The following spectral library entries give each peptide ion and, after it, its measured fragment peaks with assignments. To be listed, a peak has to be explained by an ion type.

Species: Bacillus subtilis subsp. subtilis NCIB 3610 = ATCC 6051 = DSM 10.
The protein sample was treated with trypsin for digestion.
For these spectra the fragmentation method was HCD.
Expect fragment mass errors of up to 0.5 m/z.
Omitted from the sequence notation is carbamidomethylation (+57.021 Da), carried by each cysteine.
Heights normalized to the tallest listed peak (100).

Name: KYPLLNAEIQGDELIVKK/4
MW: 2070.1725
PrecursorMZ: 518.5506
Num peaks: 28
244.15 80 y4++
257.16 8 y2-H2O+
275.19 32 y2+
365.41 18 b6++ or y6++
372.18 8 b3-NH3+
374.22 36 y3+
375.26 10 y3+ M+1
389.14 9 b3+
451.27 20 y8++
474.18 16 a4+
485.23 14 b4-NH3+
487.27 23 y4+
488.25 9 y4+ M+1
502.25 100 b4+
503.29 29 b4+ M+1
515.18 13 y9++
572.16 51 y10++
587.30 9 a5+
598.20 7 b5-NH3+
600.28 12 y5+
615.27 22 b5+
671.82 22 y12++ or b12++
901.40 42 y8+
902.43 29 y8+ M+1
1012.48 9 y9-NH3+
1029.52 14 y9+
1030.55 10 y9+ M+1
1142.68 7 y10+
Estimated confidence: 99%